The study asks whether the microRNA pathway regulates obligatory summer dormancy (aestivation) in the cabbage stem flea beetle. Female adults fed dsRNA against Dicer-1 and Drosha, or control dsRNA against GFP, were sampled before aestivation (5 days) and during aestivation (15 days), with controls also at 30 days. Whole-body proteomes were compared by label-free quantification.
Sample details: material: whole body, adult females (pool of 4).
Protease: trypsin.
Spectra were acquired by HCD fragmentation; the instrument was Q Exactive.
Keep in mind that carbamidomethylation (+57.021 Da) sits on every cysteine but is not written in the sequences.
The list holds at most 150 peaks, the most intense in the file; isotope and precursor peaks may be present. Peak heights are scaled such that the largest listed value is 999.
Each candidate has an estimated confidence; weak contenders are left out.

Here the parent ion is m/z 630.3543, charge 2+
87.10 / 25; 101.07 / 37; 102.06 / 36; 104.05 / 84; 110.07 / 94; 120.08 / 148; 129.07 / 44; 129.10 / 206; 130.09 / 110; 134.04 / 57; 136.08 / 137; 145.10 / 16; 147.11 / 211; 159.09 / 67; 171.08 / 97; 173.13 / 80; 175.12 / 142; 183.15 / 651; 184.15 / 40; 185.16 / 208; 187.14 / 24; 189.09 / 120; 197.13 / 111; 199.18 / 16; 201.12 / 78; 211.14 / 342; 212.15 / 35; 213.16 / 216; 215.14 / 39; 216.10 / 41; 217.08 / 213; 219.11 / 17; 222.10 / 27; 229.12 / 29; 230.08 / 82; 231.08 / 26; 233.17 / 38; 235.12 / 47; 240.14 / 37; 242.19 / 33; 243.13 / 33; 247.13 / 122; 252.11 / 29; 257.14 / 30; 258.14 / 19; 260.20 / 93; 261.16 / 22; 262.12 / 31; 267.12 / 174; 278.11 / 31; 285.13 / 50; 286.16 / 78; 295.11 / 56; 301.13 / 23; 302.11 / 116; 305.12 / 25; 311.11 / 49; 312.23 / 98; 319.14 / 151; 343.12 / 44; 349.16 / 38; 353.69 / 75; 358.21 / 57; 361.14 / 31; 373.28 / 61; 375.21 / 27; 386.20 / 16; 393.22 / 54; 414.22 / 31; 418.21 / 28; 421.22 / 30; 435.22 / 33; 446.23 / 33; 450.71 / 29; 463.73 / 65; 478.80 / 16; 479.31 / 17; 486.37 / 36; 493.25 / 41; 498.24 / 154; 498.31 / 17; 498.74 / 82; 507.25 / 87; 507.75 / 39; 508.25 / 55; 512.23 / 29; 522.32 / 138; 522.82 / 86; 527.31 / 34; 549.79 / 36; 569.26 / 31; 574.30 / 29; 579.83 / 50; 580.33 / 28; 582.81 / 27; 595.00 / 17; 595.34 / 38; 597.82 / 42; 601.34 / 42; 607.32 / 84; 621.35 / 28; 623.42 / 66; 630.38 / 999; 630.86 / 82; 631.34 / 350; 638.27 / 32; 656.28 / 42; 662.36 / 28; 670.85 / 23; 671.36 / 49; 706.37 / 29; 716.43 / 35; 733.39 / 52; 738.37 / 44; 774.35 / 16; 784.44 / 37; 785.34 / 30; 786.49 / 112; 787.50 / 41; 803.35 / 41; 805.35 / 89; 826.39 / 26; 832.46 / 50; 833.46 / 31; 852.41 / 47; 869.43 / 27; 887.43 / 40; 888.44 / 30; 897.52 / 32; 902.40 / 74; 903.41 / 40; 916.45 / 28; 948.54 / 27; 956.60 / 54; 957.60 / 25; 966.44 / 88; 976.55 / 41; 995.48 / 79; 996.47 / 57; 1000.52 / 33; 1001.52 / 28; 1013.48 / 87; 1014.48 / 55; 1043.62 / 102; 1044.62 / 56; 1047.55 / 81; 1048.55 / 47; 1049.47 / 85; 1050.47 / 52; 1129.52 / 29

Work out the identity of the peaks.
147.11 -> y_1; 260.20 -> y_2; 373.28 -> y_3; 486.37 -> y_4; 623.42 -> y_5; 786.49 -> y_6; 956.60 -> y_8; 478.80 -> y_8 2+; 1043.62 -> y_9; 522.32 -> y_9 2+; 579.83 -> y_10 2+; 217.08 -> b_2; 361.14 -> b_4; 774.35 -> b_7; 887.43 -> b_8; 1000.52 -> b_9; 129.10 -> y_1-H2O; 130.09 -> y_1-NH3; 242.19 -> y_2-H2O; 343.12 -> b_4-H2O; 869.43 -> b_8-H2O; 189.09 -> a_2; 621.35 -> precursor-H2O 2+; 414.22 -> internal-LYH; 110.07 -> imm H; 136.08 -> imm Y; 479.31 -> y_8 2+ M+1; 522.82 -> y_9 2+ M+1; 580.33 -> y_10 2+ M+1; 787.50 -> y_6 M+1; 888.44 -> b_8 M+1; 957.60 -> y_8 M+1; 1001.52 -> b_9 M+1; 1044.62 -> y_9 M+1

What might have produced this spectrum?
TDSGLYHILLK, 0.99
Another precursor seems to contribute: MYNNMVDAFR, 2+, precursor 630.78. Ions: 175.12 -> y_1; 295.11 -> b_2; 393.22 -> y_3; 508.25 -> y_4; 607.32 -> y_5; 738.37 -> y_6; 852.41 -> y_7